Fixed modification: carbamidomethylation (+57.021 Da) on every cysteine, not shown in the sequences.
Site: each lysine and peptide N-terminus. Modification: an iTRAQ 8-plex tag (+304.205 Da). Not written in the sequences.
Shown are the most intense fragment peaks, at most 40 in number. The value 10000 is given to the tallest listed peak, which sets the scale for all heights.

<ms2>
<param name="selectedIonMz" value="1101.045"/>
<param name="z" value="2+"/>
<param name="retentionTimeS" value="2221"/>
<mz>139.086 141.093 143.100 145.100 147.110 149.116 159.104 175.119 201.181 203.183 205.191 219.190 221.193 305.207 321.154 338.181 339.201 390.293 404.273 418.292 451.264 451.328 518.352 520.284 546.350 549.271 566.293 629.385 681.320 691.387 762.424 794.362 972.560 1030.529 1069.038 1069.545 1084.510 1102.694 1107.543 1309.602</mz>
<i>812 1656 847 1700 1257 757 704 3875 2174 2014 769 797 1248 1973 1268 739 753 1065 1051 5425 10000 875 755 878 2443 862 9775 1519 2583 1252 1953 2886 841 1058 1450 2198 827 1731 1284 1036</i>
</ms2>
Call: LQM[Oxidation]AQSDANQIN[Deamidated]N[Deamidated]LYR
Match probability: 0.99
Elemental formula: C85[13C]7H149N26[15N]O33S; Cleavages seen: 9 of 15; Neutral mass: 2200.075 Da
What each peak is: y(3) 451.264; y(4) 566.293; b(1) 418.292; y(1) 175.119; y(5) 681.320; b(2) 546.350; p-CH4SO^2 iso1 1069.545; p-CH4SO^2 1069.038; y(9) 1107.543; y(2)-NH3 321.154; y(11) 1309.602; y(4)-NH3 549.271; a(2) 518.352; y(2) 338.181

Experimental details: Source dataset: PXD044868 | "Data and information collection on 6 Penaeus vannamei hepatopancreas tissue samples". Source organism: Penaeus vannamei. Conditions of this sample: material: hepatopancreas; treatment: white spot syndrome virus infection; time: 12 h post infection. The proteins underwent trypsin digestion. Data were collected on Q Exactive HF.